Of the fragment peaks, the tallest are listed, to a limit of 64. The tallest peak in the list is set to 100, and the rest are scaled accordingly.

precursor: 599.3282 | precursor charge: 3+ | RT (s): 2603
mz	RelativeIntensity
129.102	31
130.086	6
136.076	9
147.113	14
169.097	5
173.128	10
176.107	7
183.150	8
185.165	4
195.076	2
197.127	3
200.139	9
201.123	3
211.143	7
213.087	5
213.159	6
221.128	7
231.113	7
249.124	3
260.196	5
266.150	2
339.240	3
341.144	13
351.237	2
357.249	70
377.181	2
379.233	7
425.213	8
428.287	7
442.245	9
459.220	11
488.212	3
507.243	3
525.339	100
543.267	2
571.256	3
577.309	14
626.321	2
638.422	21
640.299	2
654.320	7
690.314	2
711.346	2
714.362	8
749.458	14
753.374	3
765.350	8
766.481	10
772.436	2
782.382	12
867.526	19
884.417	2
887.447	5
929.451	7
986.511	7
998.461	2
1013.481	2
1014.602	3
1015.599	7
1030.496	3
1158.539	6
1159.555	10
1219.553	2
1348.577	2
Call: AKQNPDQFTQIPAPLK (confidence 99%)
PTMs: none
Elemental formula: C81H130N22O24
Calculated monoisotopic mass: 1794.9628 Da
Error: -0.0 ppm
Intensity explained: 75%
Bonds covered: 12 of 15
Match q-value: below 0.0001
Observed mass: 1794.963 Da
Peak annotations:
y1-H2O+ 129.102
y1-NH3+ 130.086
y1+ 147.113
PA internal 169.097
IP-CO internal 183.150
b2+ 200.139
IP internal 211.143
PD internal 213.087
FT-CO internal 221.128
FT-H2O internal 231.113
FT internal 249.124
y2+ 260.196
PAP internal 266.150
y3-H2O+ 339.240
PDQ internal 341.144
y3+ 357.249
QFT internal 377.181
IPAP internal 379.233
b4-NH3+ 425.213
y4+ 428.287
b4+ 442.245
PDQF internal 488.212
b9-NH3++ 507.243
y5+ 525.339
a6+ 626.321
y6+ 638.422
b6+ 654.320
y7-NH3+ 749.458
b7-NH3+ 765.350
y7+ 766.481
b7+ 782.382
y8+ 867.526
b8+ 929.451
y9+ 1014.602
b9+ 1030.496

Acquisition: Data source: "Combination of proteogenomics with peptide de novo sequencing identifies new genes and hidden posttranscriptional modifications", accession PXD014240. The sample was taken from Sordaria macrospora. The enzyme used for digestion was trypsin.